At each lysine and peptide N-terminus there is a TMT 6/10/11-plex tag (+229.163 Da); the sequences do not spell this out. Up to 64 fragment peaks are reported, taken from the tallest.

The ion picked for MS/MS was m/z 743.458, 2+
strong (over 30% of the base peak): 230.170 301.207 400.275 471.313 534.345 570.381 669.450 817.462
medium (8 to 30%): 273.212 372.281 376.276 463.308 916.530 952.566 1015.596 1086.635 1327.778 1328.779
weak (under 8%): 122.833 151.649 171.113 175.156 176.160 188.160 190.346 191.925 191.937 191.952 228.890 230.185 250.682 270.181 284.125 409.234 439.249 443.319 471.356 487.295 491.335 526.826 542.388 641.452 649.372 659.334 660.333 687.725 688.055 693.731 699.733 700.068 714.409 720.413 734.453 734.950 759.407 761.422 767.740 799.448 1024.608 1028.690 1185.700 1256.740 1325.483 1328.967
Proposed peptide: AVAVVPADASK
Estimated confidence: firm
Close rivals: none found
Elemental formula: C61[13C]8H118N14[15N]2O19
Bonds covered: 10 of 10
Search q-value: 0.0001
Taxon: Lacticaseibacillus rhamnosus
Measured neutral mass: 1484.901 Da
Order not fixed by the main ion series: none
Peak labels: 817.462 y6; 570.381 b4; 669.450 b5; 471.313 b3; 534.345 y3; 230.170 cleaved tag; 301.207 b1; 400.275 b2; 916.530 y7; 1086.635 y9; 376.276 y1; 273.212 a1; 463.308 y2; 1015.596 y8; 372.281 a2; 952.566 b8; 1185.700 y10; 542.388 a4; 649.372 y4; 641.452 a5; 720.413 y5; 443.319 a3; 284.125 internal PAD; 799.448 y6-H2O; 270.181 internal VAV; 734.453 precursor-H2O²⁺; 171.113 internal VA; 409.234 y6²⁺

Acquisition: organism=Lacticaseibacillus rhamnosus. Conditions of this sample: strain: BS-Pro-8 (KCTC 15876BP); material: bacterial vesicles (extracellular vesicles and cell-derived vesicles, pooled); method: TMT 6-plex, nano-LC C18, Orbitrap Exploris 480; tmt channels: extracellular vesicles and cell-derived vesicles. The peptides come from proteins digested with trypsin. Fragmentation used: HCD.